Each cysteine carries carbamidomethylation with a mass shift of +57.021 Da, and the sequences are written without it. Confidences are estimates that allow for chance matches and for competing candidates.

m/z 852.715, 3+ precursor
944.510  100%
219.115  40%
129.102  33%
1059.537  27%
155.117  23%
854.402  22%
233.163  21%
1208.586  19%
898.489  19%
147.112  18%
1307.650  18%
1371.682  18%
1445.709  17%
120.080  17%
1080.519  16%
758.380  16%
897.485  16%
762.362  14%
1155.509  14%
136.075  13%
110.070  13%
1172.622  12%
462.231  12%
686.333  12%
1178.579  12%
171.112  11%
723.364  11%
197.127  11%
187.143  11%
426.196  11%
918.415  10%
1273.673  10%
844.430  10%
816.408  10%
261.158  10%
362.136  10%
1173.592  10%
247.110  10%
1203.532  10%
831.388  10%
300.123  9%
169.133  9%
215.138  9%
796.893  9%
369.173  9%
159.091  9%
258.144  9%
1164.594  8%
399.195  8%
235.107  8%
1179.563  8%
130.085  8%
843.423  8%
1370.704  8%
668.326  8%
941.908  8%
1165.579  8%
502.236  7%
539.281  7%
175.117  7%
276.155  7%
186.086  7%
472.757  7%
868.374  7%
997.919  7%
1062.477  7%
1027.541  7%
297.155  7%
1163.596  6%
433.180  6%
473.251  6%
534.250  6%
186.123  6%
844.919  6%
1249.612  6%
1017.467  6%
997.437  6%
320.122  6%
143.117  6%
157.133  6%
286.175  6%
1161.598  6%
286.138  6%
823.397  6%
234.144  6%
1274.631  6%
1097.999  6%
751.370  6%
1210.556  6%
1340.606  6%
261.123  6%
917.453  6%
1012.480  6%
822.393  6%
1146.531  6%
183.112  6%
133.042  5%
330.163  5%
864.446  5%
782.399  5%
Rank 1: M(+15.99)VDALQFHEEHGEVCPAQWEK 99%
Modified residues: oxidation on M1
Chemical formula: C111H162N30O36S2
Explained intensity: 29%
Backbone bonds with an ion: 14 of 20
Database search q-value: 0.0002
Precursor neutral mass: 2555.123 Da
Residues the ladder does not order: M1-V2, L5-Q6, H8-E10, P16-Q18
Explained peaks:
- imm. H, 110.070
- imm. F, 120.080
- y1-H2O+, 129.102
- y1-NH3+, 130.085
- imm. C(cam), 133.042
- y1+, 147.112
- imm. W, 159.091
- b2-CH4SO+, 183.112
- a2+, 219.115
- b2+, 247.110
- y2-H2O+, 258.144
- y2+, 276.155
- internal VDA, 286.138
- internal PAQ, 297.155
- b3+, 362.136
- b4-CH4SO+, 369.173
- b4+, 433.180
- y3+, 462.231
- y6+, 758.380
- y14++, 868.374
- y7+, 918.415
- y15++, 941.908
- y16-NH3++, 997.437
- y8+, 1017.467
- y17++, 1062.477
- y18++, 1097.999
- y9+, 1146.531
- y19++, 1155.509
- y10+, 1203.532
- y11+, 1340.606
Further peaks fit a co-eluting peptide: ANNVVQSELTMSGTVR [z=2] - y1+ 175.117, b2+ 186.086, b4+ 399.195, y7+ 751.370, y11+ 1208.586, y12+ 1307.650

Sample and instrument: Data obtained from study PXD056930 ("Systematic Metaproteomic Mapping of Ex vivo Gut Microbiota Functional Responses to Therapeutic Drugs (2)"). Proteins were cut into peptides with trypsin. Instrument and fragmentation method: Orbitrap Exploris 480, HCD.